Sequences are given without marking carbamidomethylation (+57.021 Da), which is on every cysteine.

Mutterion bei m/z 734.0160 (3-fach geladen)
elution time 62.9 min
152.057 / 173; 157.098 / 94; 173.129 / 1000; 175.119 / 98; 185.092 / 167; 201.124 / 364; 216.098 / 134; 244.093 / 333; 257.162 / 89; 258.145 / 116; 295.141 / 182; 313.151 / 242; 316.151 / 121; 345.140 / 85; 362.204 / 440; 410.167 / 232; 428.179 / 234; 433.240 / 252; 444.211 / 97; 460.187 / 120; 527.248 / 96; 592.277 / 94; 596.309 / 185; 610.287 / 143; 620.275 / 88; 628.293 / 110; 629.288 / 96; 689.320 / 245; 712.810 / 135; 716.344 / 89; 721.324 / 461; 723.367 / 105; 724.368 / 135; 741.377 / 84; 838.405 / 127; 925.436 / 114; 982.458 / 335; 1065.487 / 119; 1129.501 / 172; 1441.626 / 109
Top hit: SIDQTTIPSQM(ox)GSNQYASQK (0.98)
Share of listed intensity explained: 83% | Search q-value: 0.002 | Organism: Caenorhabditis elegans | Order not fixed by the main ion series: S1-I2, T5-I7, P8-S9, S18-K20
Ion assignments:
m/z 157.098: internal PS-CO
m/z 173.129: a2
m/z 185.092: internal PS
m/z 201.124: b2
m/z 216.098: internal SQ
m/z 244.093: internal DQ
m/z 257.162: y2-H2O
m/z 258.145: y2-NH3
m/z 295.141: internal PSQ-H2O
m/z 313.151: internal PSQ
m/z 316.151: b3
m/z 345.140: internal DQT
m/z 362.204: y3
m/z 433.240: y4
m/z 444.211: b4
m/z 460.187: internal PSQM(ox)
m/z 527.248: b5-H2O
m/z 596.309: y5
m/z 620.275: y11-H2O++
m/z 628.293: b6-H2O
m/z 629.288: y11++
m/z 689.320: y13-CH4SO++
m/z 712.810: y13-NH3++
m/z 721.324: y13++
m/z 724.368: y6
m/z 741.377: b7-H2O
m/z 838.405: y7
m/z 925.436: y8
m/z 982.458: y9
m/z 1129.501: y10
m/z 1441.626: y13

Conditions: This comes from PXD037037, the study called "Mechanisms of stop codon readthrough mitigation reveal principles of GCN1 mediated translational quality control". Organisms in this study: Caenorhabditis elegans and Homo sapiens. Cleaved with trypsin. Precursors were fragmented using HCD; instrument: Q Exactive HF.